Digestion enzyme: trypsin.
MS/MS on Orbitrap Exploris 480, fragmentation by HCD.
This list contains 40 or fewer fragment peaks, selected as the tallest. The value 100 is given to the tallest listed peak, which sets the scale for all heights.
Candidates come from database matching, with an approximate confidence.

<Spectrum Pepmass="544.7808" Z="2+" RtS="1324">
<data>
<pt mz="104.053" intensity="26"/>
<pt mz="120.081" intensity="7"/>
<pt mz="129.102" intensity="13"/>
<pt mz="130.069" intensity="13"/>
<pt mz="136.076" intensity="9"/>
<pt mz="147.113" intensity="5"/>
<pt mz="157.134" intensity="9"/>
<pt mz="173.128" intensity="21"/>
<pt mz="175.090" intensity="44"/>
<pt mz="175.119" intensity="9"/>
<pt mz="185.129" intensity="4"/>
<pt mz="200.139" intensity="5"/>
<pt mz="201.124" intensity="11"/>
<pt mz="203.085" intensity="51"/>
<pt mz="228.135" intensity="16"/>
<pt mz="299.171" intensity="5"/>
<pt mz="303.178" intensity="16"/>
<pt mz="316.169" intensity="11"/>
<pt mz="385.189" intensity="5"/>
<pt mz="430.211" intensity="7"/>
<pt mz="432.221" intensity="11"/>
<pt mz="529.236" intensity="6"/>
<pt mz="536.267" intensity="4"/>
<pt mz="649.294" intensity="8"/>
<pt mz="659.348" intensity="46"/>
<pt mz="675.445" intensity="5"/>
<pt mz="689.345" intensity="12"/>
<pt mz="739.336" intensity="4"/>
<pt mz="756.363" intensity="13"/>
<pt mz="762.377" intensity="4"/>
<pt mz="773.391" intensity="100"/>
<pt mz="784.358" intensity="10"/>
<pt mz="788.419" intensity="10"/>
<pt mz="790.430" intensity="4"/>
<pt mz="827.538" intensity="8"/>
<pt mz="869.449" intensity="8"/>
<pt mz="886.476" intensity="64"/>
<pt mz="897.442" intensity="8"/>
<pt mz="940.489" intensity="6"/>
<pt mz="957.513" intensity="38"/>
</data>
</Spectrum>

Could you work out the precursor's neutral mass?
The calculation (m/z − 1.00728) × 2 returns 1087.547 Da.

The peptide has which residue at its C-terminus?
Arginine [R].

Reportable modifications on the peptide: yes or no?
No modifications to list.

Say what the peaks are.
{"imm. M": 104.053, "internal AL-28": 157.134, "a2": 175.090, "y1": 175.119, "internal AL": 185.129, "internal LN-28": 200.139, "b2": 203.085, "internal LN": 228.135, "internal ALN": 299.171, "y2": 303.178, "b3": 316.169, "b4": 430.211, "y3": 432.221, "y4-17": 529.236, "precursor-17^2": 536.267, "y5": 659.348, "y6-17": 756.363, "y6": 773.391, "y7-17": 869.449, "y7": 886.476, "y8-17": 940.489, "y8": 957.513}

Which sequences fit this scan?
MALNLNEQR (firm, 99%)